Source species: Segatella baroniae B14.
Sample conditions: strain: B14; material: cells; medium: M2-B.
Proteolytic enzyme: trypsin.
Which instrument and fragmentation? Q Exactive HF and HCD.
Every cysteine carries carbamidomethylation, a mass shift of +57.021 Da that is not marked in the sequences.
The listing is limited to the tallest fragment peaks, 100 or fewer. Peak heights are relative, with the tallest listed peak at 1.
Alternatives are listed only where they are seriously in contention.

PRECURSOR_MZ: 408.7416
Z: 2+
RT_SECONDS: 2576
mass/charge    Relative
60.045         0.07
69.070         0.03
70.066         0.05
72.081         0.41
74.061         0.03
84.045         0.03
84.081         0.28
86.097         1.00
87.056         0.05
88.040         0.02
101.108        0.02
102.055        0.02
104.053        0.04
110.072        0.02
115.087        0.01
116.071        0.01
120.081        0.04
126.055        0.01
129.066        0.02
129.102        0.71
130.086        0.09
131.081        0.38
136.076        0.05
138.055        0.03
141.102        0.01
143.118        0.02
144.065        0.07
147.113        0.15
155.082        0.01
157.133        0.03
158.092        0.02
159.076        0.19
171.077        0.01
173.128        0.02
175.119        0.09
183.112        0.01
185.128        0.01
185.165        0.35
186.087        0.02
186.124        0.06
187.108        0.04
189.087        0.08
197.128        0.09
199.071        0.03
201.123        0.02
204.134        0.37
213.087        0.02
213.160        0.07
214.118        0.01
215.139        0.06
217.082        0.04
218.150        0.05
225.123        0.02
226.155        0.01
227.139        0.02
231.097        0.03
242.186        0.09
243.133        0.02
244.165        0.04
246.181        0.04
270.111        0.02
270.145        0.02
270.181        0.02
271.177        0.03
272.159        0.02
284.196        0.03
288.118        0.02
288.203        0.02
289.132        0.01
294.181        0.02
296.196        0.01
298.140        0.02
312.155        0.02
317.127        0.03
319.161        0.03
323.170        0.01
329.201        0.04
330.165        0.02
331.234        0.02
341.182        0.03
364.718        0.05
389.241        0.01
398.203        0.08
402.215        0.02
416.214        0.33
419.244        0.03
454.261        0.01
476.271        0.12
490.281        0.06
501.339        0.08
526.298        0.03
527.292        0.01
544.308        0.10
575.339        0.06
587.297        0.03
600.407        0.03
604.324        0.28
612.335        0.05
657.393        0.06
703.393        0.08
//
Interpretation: IVNAMIR
Confidence in the match: 99%
Modified residues: none; Protein: Alanine--tRNA ligase (alaS, D8DT48); Observed mass: 815.469 Da; Order not fixed by the main ion series: none
Peaks accounted for:
y1	175.119
y2	288.203
y3	419.244
y4	490.281
y5	604.324
y6	703.393
b2	213.160
y1-NH3	158.092
y2-NH3	271.177
y3-NH3	402.215
y5-NH3	587.297
a2	185.165
internal NAM	317.127
imm. V	72.081
imm. L/I	86.097
imm. N	87.056
imm. M	104.053